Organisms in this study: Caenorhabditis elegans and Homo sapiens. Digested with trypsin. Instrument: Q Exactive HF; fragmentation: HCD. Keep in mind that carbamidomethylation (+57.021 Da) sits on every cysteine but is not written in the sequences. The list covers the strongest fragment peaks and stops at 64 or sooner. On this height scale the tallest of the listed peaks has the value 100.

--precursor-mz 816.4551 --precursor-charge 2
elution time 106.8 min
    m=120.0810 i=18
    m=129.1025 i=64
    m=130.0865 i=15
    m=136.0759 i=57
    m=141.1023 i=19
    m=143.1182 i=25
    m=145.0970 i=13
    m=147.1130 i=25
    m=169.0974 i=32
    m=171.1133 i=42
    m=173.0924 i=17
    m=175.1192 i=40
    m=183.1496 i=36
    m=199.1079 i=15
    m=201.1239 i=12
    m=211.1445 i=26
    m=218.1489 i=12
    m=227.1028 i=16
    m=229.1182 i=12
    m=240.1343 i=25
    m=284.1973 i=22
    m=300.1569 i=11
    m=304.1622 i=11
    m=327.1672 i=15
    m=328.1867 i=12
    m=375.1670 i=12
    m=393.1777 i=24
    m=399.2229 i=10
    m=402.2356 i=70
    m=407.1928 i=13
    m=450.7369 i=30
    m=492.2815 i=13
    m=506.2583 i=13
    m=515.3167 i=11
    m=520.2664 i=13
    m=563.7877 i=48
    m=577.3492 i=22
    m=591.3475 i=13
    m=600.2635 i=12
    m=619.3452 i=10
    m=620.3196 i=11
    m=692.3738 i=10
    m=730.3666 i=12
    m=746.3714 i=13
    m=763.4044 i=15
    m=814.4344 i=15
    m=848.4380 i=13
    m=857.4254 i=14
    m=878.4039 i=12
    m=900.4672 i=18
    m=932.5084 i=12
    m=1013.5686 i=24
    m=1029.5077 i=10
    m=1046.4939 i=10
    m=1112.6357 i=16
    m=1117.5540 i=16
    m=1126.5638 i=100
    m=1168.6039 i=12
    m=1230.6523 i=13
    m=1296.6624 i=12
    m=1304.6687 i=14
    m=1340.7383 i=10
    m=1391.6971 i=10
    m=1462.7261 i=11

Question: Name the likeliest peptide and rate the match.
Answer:
1. KYDIVAQGIELPSAK (0.99)

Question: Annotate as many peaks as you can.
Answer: 402.2356 y4; 129.1025 y1-H2O; 136.0759 imm(Y); 147.1130 y1; 1013.5686 y10; 284.1973 internal IVA; 1112.6357 y11; 130.0865 y1-NH3; 407.1928 b3; 520.2664 b4; 1230.6523 b11; 591.3475 a5; 492.2815 a4; 328.1867 internal DIV; 201.1239 y2-NH3; 218.1489 y2; 515.3167 y5; 300.1569 internal GIE; 399.2229 y8-NH3++; 619.3452 b5; 1340.7383 y13
Looks chimeric with: TAYGLPEHADAFALR, charge 2, m/z 816.41; its peaks: 173.0924 b2; 175.1192 y1; 393.1777 b4; 506.2583 b5; 577.3492 y5; 692.3738 y6; 763.4044 y7; 900.4672 y8; 1029.5077 y9; 1126.5638 y10; 1296.6624 y12